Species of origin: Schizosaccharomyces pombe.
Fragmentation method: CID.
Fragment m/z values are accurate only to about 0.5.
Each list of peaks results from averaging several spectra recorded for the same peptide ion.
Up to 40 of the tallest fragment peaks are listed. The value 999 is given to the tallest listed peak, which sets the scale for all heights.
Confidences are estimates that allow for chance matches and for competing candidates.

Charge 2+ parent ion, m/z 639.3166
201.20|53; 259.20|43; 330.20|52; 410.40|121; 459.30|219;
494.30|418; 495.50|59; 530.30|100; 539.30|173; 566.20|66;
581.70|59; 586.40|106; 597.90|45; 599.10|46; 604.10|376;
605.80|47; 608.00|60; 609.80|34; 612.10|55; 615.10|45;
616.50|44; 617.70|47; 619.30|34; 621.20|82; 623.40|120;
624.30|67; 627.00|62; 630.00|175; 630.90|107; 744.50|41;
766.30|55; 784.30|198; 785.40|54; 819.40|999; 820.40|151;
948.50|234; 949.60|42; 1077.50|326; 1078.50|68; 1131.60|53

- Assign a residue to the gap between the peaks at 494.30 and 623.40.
  The spacing comes out at 129.10. That corresponds to glutamate (E), residue mass 129.04.

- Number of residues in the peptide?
  A total of 11 residues.

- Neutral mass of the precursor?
  Neutral mass: 1276.619 Da; formula: (m/z − 1.00728) × 2.

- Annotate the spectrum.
  494.30: y4 | 623.40: y5 | 819.40: y7 | 410.40: y7^2 | 948.50: y8 | 1077.50: y9 | 539.30: y9^2 | 201.20: b2 | 330.20: b3 | 459.30: b4 | 784.30: b7 | 1131.60: b10 | 530.30: y9-H2O^2 | 766.30: b7-H2O | 630.00: prec-H2O^2 | 785.40: b7 iso1 | 820.40: y7 iso1 | 949.60: y8 iso1 | 1078.50: y9 iso1

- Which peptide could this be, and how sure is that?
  {"SIEEPVEPSYK": "99%"}

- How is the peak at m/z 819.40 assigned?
  Ion y7 is the peak at m/z 819.40: the last 7 residues (PVEPSYK), charge 1+.